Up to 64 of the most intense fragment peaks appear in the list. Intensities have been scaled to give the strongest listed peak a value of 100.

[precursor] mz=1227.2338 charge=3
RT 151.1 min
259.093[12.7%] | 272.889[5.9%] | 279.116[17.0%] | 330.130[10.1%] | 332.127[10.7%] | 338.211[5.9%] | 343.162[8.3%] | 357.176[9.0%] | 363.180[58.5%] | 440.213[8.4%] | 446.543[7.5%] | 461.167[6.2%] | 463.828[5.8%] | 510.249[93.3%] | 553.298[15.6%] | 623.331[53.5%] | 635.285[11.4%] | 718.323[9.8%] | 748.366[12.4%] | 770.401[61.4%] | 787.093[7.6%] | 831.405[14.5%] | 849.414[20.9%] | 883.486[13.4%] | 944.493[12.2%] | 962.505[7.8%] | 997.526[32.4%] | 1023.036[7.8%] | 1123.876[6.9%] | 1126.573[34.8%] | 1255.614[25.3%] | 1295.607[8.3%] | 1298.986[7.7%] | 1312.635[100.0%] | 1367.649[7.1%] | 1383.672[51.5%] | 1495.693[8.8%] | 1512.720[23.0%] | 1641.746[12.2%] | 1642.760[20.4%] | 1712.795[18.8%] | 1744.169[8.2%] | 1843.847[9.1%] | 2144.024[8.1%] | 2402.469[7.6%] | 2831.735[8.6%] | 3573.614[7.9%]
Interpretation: FMLN(deam)GALTIGTMDGANVEMAEEAGEENLFIFGMR
Match confidence: good
Mods: deamidation on N4 | Monoisotopic mass: 3678.6714 Da | Precursor mass error: +2.2 ppm | Explained intensity: 85% | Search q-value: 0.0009 | Precursor neutral mass: 3678.680 Da | Order not fixed by the main ion series: F1-M2, L3-A6, G10-E18, G32-R34
Labelled peaks: {"259.09": "internal EE", "279.12": "b2", "330.13": "internal AEE", "332.13": "internal EMA", "343.16": "internal NVE", "357.18": "internal ENL", "363.18": "y3", "461.17": "internal EMAE", "510.25": "y4", "623.33": "y5", "635.29": "b6", "748.37": "b7", "770.40": "y6", "831.41": "b8-H2O", "849.41": "b8", "883.49": "y7", "944.49": "b9-H2O", "962.51": "b9", "997.53": "y8", "1126.57": "y9", "1255.61": "y10", "1295.61": "y11-NH3", "1312.64": "y11", "1383.67": "y12", "1495.69": "y13-NH3", "1512.72": "y13", "1641.75": "y14", "1642.76": "y14+i", "1712.80": "y15", "1843.85": "y16"}

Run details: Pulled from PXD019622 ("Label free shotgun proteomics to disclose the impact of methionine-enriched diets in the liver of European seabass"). Species sampled: Dicentrarchus labrax. Experimental condition: material: liver; time: 85 days of feeding. Digestion: trypsin. Analysis was carried out on Q Exactive.